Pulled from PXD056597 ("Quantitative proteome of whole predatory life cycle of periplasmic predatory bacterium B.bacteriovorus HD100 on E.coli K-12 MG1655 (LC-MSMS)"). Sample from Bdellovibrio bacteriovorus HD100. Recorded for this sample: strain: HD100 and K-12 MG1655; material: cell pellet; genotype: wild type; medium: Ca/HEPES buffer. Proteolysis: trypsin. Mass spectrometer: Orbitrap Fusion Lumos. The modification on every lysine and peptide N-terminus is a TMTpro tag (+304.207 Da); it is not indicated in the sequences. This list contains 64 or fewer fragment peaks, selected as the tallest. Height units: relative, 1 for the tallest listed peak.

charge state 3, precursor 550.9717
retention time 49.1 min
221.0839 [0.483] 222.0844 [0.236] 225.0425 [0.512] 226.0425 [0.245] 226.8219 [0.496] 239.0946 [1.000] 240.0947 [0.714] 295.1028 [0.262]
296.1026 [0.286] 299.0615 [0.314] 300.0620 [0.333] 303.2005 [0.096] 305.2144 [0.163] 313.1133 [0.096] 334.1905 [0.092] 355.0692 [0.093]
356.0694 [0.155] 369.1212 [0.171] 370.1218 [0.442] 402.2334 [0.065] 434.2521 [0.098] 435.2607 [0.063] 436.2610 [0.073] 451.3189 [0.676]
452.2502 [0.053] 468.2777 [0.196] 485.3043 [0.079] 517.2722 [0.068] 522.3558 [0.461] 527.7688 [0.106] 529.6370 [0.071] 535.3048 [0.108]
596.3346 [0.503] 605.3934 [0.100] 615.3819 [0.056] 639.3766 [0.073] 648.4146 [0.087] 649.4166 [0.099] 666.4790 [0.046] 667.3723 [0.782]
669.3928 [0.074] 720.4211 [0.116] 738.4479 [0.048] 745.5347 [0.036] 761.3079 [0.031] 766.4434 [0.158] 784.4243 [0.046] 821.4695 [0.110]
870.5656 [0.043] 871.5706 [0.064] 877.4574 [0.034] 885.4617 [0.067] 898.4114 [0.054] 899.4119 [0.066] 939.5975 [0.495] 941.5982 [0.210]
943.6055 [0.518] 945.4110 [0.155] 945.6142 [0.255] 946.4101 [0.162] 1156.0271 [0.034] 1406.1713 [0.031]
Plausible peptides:
- YQAVTDM(+15.99)AK: 99%
Modified residues: oxidation on M7
Chemical formula: C60[13C]14H121N13[15N]4O22S
Calculated monoisotopic mass: 1649.8944 Da
Mass error: -0.7 ppm
Backbone bonds with an ion: 8 of 8
Protein match: S1 motif domain-containing protein (Bd0954, Q6MPA5)
Position in protein: 572-580
Species: Bdellovibrio bacteriovorus
Residues whose order the peaks leave open: none
Interpreted peaks: 667.3723 -> b_3; 451.3189 -> y_1; 596.3346 -> b_2; 522.3558 -> y_2; 468.2777 -> b_1; 305.2144 -> intact tag; 766.4434 -> b_4; 720.4211 -> y_4-CH4SO; 821.4695 -> y_5-CH4SO; 605.3934 -> y_3-CH4SO; 669.3928 -> y_3; 639.3766 -> a_3; 529.6370 -> parent-CH4SO+++; 885.4617 -> y_5; 738.4479 -> a_4; 784.4243 -> y_4